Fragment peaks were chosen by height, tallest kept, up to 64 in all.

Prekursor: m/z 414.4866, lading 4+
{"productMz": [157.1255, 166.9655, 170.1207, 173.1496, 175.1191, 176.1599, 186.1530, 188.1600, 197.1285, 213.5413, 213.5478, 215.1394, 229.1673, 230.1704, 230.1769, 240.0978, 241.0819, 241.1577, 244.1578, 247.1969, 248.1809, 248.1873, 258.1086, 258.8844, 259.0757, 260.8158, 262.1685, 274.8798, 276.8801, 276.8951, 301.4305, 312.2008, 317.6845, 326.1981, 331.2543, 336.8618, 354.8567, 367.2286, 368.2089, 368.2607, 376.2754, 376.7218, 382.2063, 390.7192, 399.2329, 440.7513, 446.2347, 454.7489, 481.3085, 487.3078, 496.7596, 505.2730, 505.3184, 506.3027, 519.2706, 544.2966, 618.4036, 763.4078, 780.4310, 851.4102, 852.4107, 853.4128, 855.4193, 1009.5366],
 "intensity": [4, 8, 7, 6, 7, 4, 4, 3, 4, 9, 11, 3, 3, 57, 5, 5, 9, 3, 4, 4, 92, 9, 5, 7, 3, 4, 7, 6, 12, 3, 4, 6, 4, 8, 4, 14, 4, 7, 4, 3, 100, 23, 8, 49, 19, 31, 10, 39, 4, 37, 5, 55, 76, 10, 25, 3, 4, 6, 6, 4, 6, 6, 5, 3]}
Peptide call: [TMT6plex]-HRQEQELEK[TMT6plex]
Reliability: high, 99%
Close rivals: none close
Modifications: a TMT 6/10/11-plex tag on the N-terminus and a TMT 6/10/11-plex tag on K9 | Calculated mass: 1653.9204 Da | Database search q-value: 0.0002 | Taxon: Mus musculus | Order taken from the database: none
What each peak is: 376.28 y1, 505.32 y2, 230.17 whole tag, 390.72 b4 2+, 454.75 b5 2+, 487.31 y2-H2O, 519.27 b6 2+, 446.23 b5-NH3 2+, 506.30 b2-NH3, 326.20 b3 2+, 382.21 b4-NH3 2+, 262.17 b2 2+, 367.23 b1, 780.43 b4, 763.41 b4-NH3, 240.10 int(QE-H2O), 258.11 int(QE), 317.68 b3-NH3 2+, 260.82 b4 3+, 618.40 y3, 244.16 y2-H2O 2+

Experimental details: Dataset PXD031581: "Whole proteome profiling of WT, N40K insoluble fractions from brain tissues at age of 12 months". Sample from Mus musculus. Conditions of this sample: run type: fraction series; material: hippocampus; time: 12 months of age; extract: RIPA-insoluble fraction (8 M urea, 2% SDS); tmt mix: wild type and N40K transgenic; fraction: 25. Protease used: trypsin. The fragmentation method was HCD, and the measurements were made on Q Exactive HF.